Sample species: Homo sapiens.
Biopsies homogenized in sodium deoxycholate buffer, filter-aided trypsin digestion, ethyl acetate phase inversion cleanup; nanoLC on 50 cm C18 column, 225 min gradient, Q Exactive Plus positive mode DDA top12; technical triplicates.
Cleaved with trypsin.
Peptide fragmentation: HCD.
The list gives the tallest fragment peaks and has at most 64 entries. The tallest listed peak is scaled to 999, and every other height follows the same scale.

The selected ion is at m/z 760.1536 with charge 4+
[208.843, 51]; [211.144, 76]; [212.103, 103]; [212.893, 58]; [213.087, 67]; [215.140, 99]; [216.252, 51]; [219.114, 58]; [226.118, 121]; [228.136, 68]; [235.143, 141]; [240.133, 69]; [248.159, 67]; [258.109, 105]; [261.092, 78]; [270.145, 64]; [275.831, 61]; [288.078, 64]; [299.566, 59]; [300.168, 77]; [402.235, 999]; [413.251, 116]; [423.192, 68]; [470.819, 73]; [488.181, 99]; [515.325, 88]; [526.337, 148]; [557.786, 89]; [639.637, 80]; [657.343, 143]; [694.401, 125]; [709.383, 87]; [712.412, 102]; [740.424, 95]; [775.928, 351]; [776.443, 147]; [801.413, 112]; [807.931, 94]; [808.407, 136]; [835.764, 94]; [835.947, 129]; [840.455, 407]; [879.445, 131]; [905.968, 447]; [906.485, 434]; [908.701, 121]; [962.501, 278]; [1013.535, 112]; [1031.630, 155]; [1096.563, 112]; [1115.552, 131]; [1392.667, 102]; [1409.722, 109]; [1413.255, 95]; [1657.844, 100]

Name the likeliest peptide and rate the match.
NKGIIWGEDTLMEYLENPKKYIPGTK, probability 0.99

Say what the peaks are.
* 211.14 = int IP
* 212.10 = int NP
* 215.14 = int TL
* 226.12 = b2-NH3
* 248.16 = y2
* 261.09 = int ME
* 300.17 = b3
* 402.24 = y4
* 413.25 = b4
* 488.18 = int WGED
* 515.33 = y5
* 526.34 = b5
* 557.79 = b10²⁺
* 694.40 = y12²⁺
* 712.41 = b6
* 775.93 = y13²⁺
* 840.46 = y14²⁺
* 879.45 = b22³⁺
* 905.97 = y15²⁺
* 962.50 = y16²⁺
* 1031.63 = y9
* 1096.56 = b10-H2O

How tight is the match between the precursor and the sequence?
Referenced to the computed m/z of 760.1480, the error is +7.3 ppm.

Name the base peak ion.
m/z 402.235 is assigned as y4, that is, the last 4 residues (PGTK), charge 1+.

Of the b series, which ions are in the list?
b3, b4, b5, b6, b10 and b22.

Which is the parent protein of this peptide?
Cytochrome c (CYCS, P99999), residues 55 to 80.